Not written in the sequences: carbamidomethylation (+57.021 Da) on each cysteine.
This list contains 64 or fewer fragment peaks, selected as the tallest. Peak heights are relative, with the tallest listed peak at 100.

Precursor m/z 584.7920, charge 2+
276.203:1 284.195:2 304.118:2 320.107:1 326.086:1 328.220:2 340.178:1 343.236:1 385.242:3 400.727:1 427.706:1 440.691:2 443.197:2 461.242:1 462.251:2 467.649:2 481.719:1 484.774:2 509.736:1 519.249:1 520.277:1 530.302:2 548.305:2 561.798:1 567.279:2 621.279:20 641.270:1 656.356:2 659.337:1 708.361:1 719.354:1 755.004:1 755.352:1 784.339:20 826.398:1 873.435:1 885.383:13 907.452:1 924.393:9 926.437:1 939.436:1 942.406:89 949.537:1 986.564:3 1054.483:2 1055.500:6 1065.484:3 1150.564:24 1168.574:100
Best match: LIGTYCGTQR (prob. 0.99)
Formula: C49H81N15O16S; Mass error: -1.0 ppm; Share of listed intensity explained: 78%; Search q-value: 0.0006; Measured neutral mass: 1167.569 Da; Order not shown by the fragments: G7-R10
Fragment assignments: 461.242 is y4 | 621.279 is y5 | 784.339 is y6 | 885.383 is y7 | 443.197 is y7++ | 942.406 is y8 | 1055.500 is y9 | 284.195 is b3 | 385.242 is b4 | 548.305 is b5 | 924.393 is y8-H2O | 519.249 is y9-H2O++ | 530.302 is b5-H2O | 1168.574 is p

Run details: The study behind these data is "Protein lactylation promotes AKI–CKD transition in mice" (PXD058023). The sample originates from Mus musculus. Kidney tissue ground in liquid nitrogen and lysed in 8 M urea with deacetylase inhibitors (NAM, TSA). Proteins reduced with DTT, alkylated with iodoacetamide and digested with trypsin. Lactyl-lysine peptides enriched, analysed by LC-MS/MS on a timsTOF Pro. Experimental condition: material: kidney. For digestion, trypsin was used. MS used: timsTOF Pro. The peak lists were processed by MaxQuant, which moves fragments of known charge to their 1+ m/z.